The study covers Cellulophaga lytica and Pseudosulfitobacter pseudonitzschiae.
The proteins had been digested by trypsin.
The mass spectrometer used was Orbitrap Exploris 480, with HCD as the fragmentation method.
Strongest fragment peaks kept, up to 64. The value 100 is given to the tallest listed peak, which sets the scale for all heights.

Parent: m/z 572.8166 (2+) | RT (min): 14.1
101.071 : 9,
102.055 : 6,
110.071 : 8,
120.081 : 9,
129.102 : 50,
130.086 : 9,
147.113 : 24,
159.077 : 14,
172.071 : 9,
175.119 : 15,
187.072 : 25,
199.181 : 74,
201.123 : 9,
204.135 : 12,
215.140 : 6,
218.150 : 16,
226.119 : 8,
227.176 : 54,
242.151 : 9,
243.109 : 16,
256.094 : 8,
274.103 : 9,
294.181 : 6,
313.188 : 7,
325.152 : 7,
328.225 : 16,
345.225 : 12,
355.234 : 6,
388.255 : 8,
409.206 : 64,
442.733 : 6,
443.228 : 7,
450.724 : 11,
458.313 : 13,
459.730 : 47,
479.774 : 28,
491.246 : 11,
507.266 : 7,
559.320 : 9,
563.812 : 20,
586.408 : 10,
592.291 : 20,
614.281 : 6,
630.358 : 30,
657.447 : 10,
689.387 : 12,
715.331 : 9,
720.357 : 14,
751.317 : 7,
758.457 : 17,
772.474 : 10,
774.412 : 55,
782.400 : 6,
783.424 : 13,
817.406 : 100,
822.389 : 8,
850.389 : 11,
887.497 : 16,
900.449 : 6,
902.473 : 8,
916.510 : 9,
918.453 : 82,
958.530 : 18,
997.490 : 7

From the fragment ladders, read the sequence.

Precursor record: m/z 572.8166 | charge 2+ | neutral mass 1143.619 Da.

y ions: C-terminus first, starting mass water plus a proton (19.018):
y1 147.113: +128.095 = K
y2 204.135: +57.022 = G
y? 491.246: +287.111 = possibly T + W (order not shown)
y? 592.291: +101.045 = T
y? 720.357: +128.066 = Q
y? 817.406: +97.049 = P
y? 918.453: +101.047 = T
Subtract the last y ion from the whole peptide (MH+): 226.17 = tentatively L/I + L/I

b series | from N-terminus | start H+ (1.007):
b2 227.176: +226.169 = tentatively L/I + L/I
b3 328.225: +101.049 = T

Sequence with mass gaps: <226.169>TPQT<287.111>GK.

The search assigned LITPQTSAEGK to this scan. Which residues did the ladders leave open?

LI weighs 226.168, for the gap of 226.169.
SAE weighs 287.112, for the gap of 287.111.
The peptide's calculated mass is 1143.614 Da.

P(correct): 99%
Interpreted peaks: 817.406 -> y8 | 918.453 -> y9 | 199.181 -> a2 | 409.206 -> y8²⁺ | 227.176 -> b2 | 129.102 -> y1-H2O | 459.730 -> y9²⁺ | 187.072 -> int(EG) | 147.113 -> y1 | 592.291 -> y6 | 563.812 -> precursor-H2O²⁺ | 328.225 -> b3 | 720.357 -> y7 | 159.077 -> int(SA) | 204.135 -> y2 | 491.246 -> y5 | 450.724 -> y9-H2O²⁺ | 130.086 -> y1-NH3 | 101.071 -> imm Q | 226.119 -> int(PQ) | 507.266 -> y10-H2O²⁺ | 102.055 -> imm E | 614.281 -> int(PQTSAE) | 215.140 -> int(IT) | 900.449 -> y9-H2O